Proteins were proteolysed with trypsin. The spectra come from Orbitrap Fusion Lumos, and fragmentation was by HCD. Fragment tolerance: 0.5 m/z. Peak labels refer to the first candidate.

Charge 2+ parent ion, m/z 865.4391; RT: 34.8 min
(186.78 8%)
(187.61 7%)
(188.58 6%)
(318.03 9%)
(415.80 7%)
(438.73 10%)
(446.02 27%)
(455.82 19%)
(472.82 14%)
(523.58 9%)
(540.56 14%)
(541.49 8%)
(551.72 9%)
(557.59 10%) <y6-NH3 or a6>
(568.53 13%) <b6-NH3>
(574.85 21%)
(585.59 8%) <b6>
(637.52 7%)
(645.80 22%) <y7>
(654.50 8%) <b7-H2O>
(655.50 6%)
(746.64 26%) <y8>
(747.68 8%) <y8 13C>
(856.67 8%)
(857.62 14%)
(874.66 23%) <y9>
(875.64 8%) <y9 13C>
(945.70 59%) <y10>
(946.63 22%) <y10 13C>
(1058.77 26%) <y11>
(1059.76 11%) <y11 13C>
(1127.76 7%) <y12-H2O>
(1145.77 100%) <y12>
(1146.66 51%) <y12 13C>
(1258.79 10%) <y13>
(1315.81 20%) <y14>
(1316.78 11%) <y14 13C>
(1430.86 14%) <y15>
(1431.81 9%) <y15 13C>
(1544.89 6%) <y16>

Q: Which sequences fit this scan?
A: NANDGISLAQTAEGALGK [confident]

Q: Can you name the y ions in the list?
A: y7, y8, y9, y10, y11, y12, y13, y14, y15 and y16.

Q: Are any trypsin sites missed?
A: None were missed.

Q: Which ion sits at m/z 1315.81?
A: The ion y14 gives the peak at m/z 1315.81; it corresponds to the last 14 residues (GISLAQTAEGALGK), charge 1+.

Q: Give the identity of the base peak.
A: The ion at m/z 1145.77 is y12, corresponding to the last 12 residues (SLAQTAEGALGK), charge 1+.